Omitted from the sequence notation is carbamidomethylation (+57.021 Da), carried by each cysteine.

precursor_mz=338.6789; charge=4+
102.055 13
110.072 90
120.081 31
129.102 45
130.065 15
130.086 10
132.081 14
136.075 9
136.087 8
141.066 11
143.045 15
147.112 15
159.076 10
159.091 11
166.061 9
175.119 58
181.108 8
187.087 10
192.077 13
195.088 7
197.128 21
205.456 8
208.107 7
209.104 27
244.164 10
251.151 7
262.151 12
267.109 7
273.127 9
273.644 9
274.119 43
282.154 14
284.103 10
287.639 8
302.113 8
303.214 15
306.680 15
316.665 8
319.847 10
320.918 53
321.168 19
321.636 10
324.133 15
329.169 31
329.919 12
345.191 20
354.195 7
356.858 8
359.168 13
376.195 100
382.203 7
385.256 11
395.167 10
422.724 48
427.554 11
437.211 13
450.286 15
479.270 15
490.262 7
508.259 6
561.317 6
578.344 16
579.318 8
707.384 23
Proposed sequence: AHGELHEQFKR
Posterior probability: 99%
Mods: none | Bonds covered: 9 of 10 | Taxon: Homo sapiens | Precursor neutral mass: 1350.686 Da | Residues the ladder does not order: G3-E4
Assigned peaks: 110.072 imm. H | 175.119 y1 | 320.918 y10^4 | 422.724 y6^2 | 120.081 imm. F | 209.104 b2 | 707.384 y5 | 345.191 y5-H2O^2 | 321.168 y10^4 iso1 | 578.344 y4 | 303.214 y2 | 324.133 int HGE | 479.270 y7^2 | 450.286 y3 | 282.154 y6^3 | 102.055 imm. E | 427.554 y10^3 | 395.167 b4 | 319.847 y7^3 | 181.108 a2 | 354.195 y5^2 | 561.317 y4-NH3

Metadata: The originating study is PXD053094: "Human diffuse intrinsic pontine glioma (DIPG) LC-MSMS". The sample material stems from Homo sapiens. The sample: material: anti-Flag immunoprecipitate from whole-cell lysate; extract: Flag affinity pull-down, SDS-PAGE gel bands. Enzyme: trypsin. The mass spectrometer used was Q Exactive HF, with HCD as the fragmentation method.